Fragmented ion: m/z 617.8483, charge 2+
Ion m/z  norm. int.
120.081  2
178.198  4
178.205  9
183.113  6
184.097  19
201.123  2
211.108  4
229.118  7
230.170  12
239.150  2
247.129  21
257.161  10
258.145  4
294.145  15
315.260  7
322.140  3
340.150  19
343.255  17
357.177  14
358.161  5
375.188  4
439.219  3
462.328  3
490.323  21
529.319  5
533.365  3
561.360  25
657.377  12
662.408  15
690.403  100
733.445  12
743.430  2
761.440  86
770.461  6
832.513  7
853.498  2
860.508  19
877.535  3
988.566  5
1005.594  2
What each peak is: 230.170 -> cleaved tag, 657.377 -> b4+, 770.461 -> b5+, 529.319 -> b3+, 201.123 -> y2-H2O+, 853.498 -> b6-CH4SO+
Top candidate: [+229.1629]-ALDQIM[+15.9949]VTV, fairly high
Modified residues: a TMT 6/10/11-plex tag on the N-terminus and oxidation on M6
Formula: C51[13C]4H96N11[15N]O17S
Explained intensity: 7%
Backbone bonds with an ion: 3 of 8
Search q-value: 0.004
Taxon: Mus musculus
Observed mass: 1233.682 Da

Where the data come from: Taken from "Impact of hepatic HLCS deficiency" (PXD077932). The sample is from Mus musculus. Conditions of this sample: run type: fraction series; material: liver; genotype: Hlcs floxed; time: 24 h fasted; tmt mix: eGFP-injected control and iCre-injected Hlcs liver knockout; fraction: 1. Protein digestion was performed with trypsin. The spectra come from Orbitrap Fusion Lumos, and fragmentation was by HCD.